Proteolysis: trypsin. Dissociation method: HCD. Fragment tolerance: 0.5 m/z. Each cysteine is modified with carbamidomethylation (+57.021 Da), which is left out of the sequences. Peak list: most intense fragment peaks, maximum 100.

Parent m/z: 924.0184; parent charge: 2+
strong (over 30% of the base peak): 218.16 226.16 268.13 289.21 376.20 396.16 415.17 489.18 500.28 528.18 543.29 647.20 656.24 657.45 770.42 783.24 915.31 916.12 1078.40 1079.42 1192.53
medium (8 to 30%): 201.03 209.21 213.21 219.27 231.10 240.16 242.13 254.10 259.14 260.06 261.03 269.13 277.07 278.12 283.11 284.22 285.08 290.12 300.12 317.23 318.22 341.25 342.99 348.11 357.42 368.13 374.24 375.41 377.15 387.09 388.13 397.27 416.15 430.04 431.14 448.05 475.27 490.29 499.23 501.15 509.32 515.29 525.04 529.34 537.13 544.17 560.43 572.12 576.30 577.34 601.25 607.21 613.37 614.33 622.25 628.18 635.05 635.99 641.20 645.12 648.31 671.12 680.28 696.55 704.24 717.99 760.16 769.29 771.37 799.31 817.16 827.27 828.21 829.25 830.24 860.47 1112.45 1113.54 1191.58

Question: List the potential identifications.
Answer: KPGIFLLGGSTESAISAAK
Est. probability: 95%

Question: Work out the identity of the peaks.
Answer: 209.21 [b2-17] | 218.16 [y2] | 226.16 [b2] | 283.11 [b3] | 289.21 [y3] | 368.13 [a4] | 376.20 [y4] | 377.15 [y4 13C] | 396.16 [b4] | 489.18 [y5] | 515.29 [a5] | 543.29 [b5] | 560.43 [y6] | 647.20 [y7] | 656.24 [b6] | 769.29 [b7] | 783.24 [y16(2+)] | 915.31 [precursor-18(2+)] | 1078.40 [y12] | 1191.58 [y13]

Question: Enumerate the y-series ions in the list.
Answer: y2, y3, y4, y5, y6, y7, y12, y13 and y16.

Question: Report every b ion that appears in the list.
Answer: b2, b3, b4, b5, b6 and b7.

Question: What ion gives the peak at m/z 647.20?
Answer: At m/z 647.20 the ion is y7, which denotes the last 7 residues (SAISAAK), charge 1+.

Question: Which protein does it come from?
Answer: N-acetyl-S-alkylcysteine monooxygenase (cmoO, O34846), residues 164 to 182.